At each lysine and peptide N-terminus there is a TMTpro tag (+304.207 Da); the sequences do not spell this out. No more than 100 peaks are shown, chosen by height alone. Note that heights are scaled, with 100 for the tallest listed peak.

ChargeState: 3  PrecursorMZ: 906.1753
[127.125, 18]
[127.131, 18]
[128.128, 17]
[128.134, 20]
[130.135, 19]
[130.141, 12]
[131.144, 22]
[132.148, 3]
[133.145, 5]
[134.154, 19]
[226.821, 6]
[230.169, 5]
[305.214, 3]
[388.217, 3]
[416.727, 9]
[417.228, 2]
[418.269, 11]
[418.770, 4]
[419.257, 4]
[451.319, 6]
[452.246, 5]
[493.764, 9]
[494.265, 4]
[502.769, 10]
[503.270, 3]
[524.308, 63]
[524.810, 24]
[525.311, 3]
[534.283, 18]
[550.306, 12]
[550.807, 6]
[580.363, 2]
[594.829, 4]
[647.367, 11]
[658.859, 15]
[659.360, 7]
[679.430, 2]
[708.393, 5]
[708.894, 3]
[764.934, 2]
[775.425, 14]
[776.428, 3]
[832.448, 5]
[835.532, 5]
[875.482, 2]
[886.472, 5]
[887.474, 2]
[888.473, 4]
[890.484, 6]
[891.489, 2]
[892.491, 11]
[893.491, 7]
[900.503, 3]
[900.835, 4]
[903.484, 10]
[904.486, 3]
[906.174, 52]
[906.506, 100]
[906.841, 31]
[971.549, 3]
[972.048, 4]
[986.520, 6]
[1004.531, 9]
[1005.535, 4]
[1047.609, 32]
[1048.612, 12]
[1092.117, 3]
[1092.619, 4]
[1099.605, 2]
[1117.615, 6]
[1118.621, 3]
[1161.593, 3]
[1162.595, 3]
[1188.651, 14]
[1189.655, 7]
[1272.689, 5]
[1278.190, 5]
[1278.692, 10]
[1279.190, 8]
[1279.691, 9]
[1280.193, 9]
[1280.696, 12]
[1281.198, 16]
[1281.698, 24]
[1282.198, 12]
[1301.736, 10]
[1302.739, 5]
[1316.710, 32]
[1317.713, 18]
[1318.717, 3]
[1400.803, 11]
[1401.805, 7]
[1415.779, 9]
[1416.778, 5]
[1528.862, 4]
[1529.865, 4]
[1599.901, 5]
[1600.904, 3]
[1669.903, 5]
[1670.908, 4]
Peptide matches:
#1 NDLQGATLAIVPGDPDRVEK, 99%
Theoretical neutral mass: 2715.5052 Da | Error: -0.4 ppm | Matched intensity: 77% | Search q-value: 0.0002 | Precursor neutral mass: 2715.504 Da | Stretches of unproven order: P12-D14, P15-D16
Matched peaks:
  127.125 tag reporter
  127.131 tag reporter
  128.128 tag reporter
  128.134 tag reporter
  130.135 tag reporter
  130.141 tag reporter
  131.144 tag reporter
  132.148 tag reporter
  133.145 tag reporter
  134.154 tag reporter
  305.214 intact tag
  418.269 y4++
  418.770 y4++ isotope
  419.257 b1
  451.319 y1
  524.308 y6++
  524.810 y6++ isotope
  525.311 y6++ 2nd isotope
  534.283 b2
  580.363 y2
  647.367 b3
  658.859 y9++
  659.360 y9++ isotope
  679.430 y3
  708.393 y10++
  708.894 y10++ isotope
  764.934 y11++
  775.425 b4
  776.428 b4 isotope
  832.448 b5
  835.532 y4
  900.503 p-NH3+++
  900.835 p-NH3+++ isotope
  903.484 b6
  904.486 b6 isotope
  906.174 p+++
  906.506 p+++ isotope
  906.841 p+++ 2nd isotope
  971.549 y16++
  972.048 y16++ isotope
  986.520 b7-H2O
  1004.531 b7
  1005.535 b7 isotope
  1047.609 y6
  1048.612 y6 isotope
  1092.117 y18++
  1092.619 y18++ isotope
  1099.605 b8-H2O
  1117.615 b8
  1118.621 b8 isotope
  1188.651 b9
  1189.655 b9 isotope
  1301.736 b10
  1302.739 b10 isotope
  1316.710 y9
  1317.713 y9 isotope
  1318.717 y9 2nd isotope
  1400.803 b11
  1401.805 b11 isotope
  1415.779 y10
  1416.778 y10 isotope
  1528.862 y11
  1529.865 y11 isotope
  1599.901 y12
  1600.904 y12 isotope
  1669.903 b14
  1670.908 b14 isotope

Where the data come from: Digestion of the proteins employed trypsin. Note that the instrument was Orbitrap Fusion Lumos.